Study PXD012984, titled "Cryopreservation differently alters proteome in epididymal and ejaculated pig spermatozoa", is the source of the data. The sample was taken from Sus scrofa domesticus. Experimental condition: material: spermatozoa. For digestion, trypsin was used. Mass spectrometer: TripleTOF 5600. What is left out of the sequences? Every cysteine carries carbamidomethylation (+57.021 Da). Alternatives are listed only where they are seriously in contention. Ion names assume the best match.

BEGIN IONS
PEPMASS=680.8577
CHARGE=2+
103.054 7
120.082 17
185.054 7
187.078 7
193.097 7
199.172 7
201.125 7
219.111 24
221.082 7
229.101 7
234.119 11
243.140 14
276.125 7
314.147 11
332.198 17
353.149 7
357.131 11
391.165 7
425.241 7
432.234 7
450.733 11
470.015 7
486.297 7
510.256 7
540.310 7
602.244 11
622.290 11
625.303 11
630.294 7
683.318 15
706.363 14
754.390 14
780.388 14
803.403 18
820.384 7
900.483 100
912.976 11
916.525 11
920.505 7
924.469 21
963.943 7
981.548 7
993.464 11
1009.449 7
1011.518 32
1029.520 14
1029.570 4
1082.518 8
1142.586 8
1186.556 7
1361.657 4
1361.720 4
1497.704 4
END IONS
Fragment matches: 120.08 is immonium F; 219.11 is b2; 332.20 is b3; 706.36 is y6; 900.48 is y8; 1011.52 is y9-H2O; 1029.52 is y9; 1142.59 is y10
Rank 1: AFIEPPPFDLSK
Posterior probability: 90%
Alternatives: nothing close
Modifications: none; Calculated monoisotopic mass: 1359.7075 Da; Precursor error: -4.9 ppm; Matched intensity: 36%; Bonds covered: 4 of 11; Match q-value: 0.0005; Order not shown by the fragments: A1-F2, P7-K12